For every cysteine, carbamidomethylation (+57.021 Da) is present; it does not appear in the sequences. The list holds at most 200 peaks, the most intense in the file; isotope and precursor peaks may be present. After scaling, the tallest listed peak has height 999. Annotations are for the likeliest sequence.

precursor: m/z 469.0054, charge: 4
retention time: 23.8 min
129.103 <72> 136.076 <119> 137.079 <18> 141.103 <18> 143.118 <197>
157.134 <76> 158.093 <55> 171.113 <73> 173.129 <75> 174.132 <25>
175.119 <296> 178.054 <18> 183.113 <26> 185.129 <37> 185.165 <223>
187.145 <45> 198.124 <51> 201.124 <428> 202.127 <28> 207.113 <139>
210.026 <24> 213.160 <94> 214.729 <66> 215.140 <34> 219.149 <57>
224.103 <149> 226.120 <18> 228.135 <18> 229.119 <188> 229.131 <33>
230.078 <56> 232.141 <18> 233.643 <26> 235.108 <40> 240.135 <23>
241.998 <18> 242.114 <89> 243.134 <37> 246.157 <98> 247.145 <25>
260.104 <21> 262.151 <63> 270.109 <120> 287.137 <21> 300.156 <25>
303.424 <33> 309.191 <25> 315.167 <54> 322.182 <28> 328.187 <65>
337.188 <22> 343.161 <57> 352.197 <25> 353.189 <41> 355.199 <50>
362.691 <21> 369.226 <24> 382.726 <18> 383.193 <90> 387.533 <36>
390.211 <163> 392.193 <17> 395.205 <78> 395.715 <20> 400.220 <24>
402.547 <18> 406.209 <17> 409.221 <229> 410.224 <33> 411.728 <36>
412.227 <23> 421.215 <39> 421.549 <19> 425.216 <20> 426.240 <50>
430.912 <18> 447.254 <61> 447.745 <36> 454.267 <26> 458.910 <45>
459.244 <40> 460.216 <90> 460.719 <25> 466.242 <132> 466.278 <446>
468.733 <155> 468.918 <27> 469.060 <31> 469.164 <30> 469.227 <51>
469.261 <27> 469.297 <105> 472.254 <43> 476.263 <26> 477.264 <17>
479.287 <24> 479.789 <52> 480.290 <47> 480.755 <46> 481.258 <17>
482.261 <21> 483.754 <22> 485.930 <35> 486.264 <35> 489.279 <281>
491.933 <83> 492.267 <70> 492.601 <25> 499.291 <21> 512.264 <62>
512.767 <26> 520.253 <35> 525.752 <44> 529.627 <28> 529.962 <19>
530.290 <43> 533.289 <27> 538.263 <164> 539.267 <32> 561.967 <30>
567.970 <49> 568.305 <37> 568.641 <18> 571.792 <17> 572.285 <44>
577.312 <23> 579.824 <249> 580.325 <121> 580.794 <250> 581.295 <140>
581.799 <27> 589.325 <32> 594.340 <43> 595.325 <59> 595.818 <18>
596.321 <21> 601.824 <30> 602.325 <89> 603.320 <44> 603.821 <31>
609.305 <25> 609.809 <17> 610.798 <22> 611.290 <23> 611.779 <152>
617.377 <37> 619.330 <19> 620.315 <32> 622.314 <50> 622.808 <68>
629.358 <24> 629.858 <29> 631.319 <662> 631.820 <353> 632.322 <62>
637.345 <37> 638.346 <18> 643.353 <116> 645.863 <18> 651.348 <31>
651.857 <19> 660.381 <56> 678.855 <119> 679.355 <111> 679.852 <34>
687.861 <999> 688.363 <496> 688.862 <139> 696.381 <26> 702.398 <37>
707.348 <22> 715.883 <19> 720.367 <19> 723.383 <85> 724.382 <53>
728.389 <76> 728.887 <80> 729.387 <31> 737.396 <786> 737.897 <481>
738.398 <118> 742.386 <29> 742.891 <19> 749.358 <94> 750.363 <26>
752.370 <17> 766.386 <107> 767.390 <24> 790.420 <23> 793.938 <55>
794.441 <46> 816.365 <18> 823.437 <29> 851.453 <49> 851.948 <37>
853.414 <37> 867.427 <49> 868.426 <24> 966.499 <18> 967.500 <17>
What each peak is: 175.119 [y1+ +R], 246.157 [y2+ +A], 409.221 [y3+ +Y], 538.263 [y4+ +E], 651.348 [y5+ +I], 867.427 [y7+ +ES], 512.264 [y8++ +R], 580.794 [y9++ +H], 387.533 [y9+++], 631.319 [y10++ +T], 421.215 [y10+++], 687.861 [y11++ +L], 458.910 [y11+++], 737.396 [y12++ +V], 491.933 [y12+++], 793.938 [y13++ +I], 529.627 [y13+++], 851.453 [y14++ +D], 567.970 [y14+++], 287.137 [b2+ +K(+43.01)D], 400.220 [b3+ +I], 499.291 [b4+ +V], 158.093 [y1-NH3+], 229.131 [y2-NH3+], 392.193 [y3-NH3+], 520.253 [y4-H2O+], 720.367 [y6-H2O+], 571.792 [y9-H2O++], 572.285 [y9-NH3++], 622.314 [y10-H2O++], 622.808 [y10-NH3++], 678.855 [y11-H2O++], 728.389 [y12-H2O++], 728.887 [y12-NH3++], 270.109 [b2-NH3+], 383.193 [b3-NH3+], 482.261 [b4-NH3+], 603.320 [b10-NH3++], 173.129 [int(SI-CO)], 183.113 [int(SI-H2O)], 185.165 [int(IV-CO)], 187.145 [int(LT-CO)], 201.124 [int(SI)], 207.113 [int(YA-CO)], 213.160 [int(IV)], 215.140 [int(LT)], 229.119 [int(DI)], 235.108 [int(YA)], 243.134 [int(IE)], 328.187 [int(DIV)], 352.197 [int(LTH)], 136.076 [immonium Y], 137.079 [immonium Y isotope], 174.132 [int(SI-CO) isotope], 202.127 [int(SI) isotope], 410.224 [y3+ isotope], 421.549 [y10+++ isotope], 459.244 [y11+++ isotope], 492.267 [y12+++ isotope], 492.601 [y12+++ 2nd isotope], 512.767 [y8++ isotope], 529.962 [y13+++ isotope], 539.267 [y4+ isotope], 568.305 [y14+++ isotope], 568.641 [y14+++ 2nd isotope], 581.295 [y9++ isotope], 581.799 [y9++ 2nd isotope], 603.821 [b10-NH3++ isotope], 631.820 [y10++ isotope], 632.322 [y10++ 2nd isotope], 679.355 [y11-H2O++ isotope], 679.852 [y11-H2O++ 2nd isotope], 688.363 [y11++ isotope], 688.862 [y11++ 2nd isotope], 729.387 [y12-NH3++ isotope], 737.897 [y12++ isotope], 738.398 [y12++ 2nd isotope], 794.441 [y13++ isotope], 851.948 [y14++ isotope], 868.426 [y7+ isotope]
Top hit: K(+43.01)DIVLTHRESIEYAR - 50%; alternatively (+43.01)-KDIVLTHRESIEYAR - 35%
Protein match: CRISPR-associated protein Csb1 (csb, A0A0S4KVR9)
Taxon: Candidatus Nitrospira
Neutral mass: 1871.992 Da

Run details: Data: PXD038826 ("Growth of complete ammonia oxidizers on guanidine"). The sample was taken from Candidatus Nitrospira inopinata. Proteolysis: trypsin. Note that the data were acquired on Q Exactive HF with HCD fragmentation.